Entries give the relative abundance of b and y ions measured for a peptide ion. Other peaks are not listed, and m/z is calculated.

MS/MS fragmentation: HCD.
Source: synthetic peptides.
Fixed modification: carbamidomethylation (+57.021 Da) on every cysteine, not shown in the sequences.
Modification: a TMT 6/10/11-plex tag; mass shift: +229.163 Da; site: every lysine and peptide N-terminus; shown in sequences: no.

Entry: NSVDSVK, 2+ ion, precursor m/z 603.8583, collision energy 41
344.213 39 b1
376.276 100 y1
431.245 40 b2
475.344 15 y2
530.314 21 b3
562.376 74 y3
645.341 92 b4
677.403 34 y4
732.373 35 b5
776.472 11 y5
831.441 29 b6
863.504 17 y6

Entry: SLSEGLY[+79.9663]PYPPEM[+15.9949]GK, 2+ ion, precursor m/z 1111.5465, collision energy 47
317.202 100 b1
376.276 23 y1
430.286 49 b2
433.297 29 y2
517.318 45 b3
646.361 43 b4
703.382 81 b5
816.466 35 b6
903.481 3 y6
1059.496 7 b7

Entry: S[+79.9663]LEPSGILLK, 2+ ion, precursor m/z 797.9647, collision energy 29
376.276 46 y1
397.169 29 b1
430.294 2 y6++
478.821 4 y7++
489.360 21 y2
510.253 3 b2
602.444 19 y3
639.295 83 b3
715.528 4 y4
772.549 11 y5
823.380 3 b5
859.581 4 y6
956.634 100 y7
993.486 7 b7
1085.677 11 y8
1106.570 5 b8
1198.761 14 y9
1219.654 6 b9

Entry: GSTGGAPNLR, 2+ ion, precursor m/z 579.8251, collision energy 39
175.119 66 y1
287.192 13 b1
288.203 11 y2
374.224 11 b2
475.271 6 b3
499.299 14 y4
532.293 8 b4
570.336 4 y5
589.314 47 b5
627.357 4 y6
660.351 100 b6
684.379 15 y7
757.404 7 b7
785.426 11 y8
871.447 36 b8
872.458 22 y9

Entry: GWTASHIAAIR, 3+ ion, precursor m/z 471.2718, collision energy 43
175.119 98 y1
272.184 5 y5++
287.192 41 b1
288.203 11 y2
340.714 8 y6++
359.240 16 y3
430.277 100 y4
435.227 7 b6++
473.271 41 b2
543.361 60 y5
574.319 55 b3
645.356 46 b4
680.420 8 y6
732.388 35 b5
767.452 6 y7
838.489 3 y8
869.447 1 b6
939.537 2 y9

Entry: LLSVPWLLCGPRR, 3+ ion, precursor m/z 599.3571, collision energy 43
175.119 75 y1
214.640 2 y3++
243.151 5 y4++
323.166 4 y5++
343.254 47 b1
379.708 8 y6++
428.273 3 y3
436.250 7 y7++
456.338 60 b2
485.294 9 y4
529.290 2 y8++
543.370 100 b3
577.816 30 y9++
627.350 2 y10++
642.439 99 b4
645.325 10 y5
670.866 4 y11++
727.408 8 y12++
739.492 3 b5
758.409 9 y6
811.476 8 b12++
871.493 4 y7
925.571 10 b6
1038.655 2 b7
1057.572 2 y8
1154.625 8 y9

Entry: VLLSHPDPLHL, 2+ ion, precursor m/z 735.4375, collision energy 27
269.161 52 y2
329.239 10 b1
382.245 3 y3
442.323 5 b2
479.298 70 y4
496.292 14 b7++
544.819 4 b8++
555.407 6 b3
594.325 2 y5
601.361 32 b9++
642.439 9 b4
669.890 100 b10++
691.377 33 y6
779.498 34 b5
828.436 3 y7
915.468 3 y8
991.577 57 b7
1028.552 2 y9
1088.630 1 b8
1141.636 4 y10
1201.714 17 b9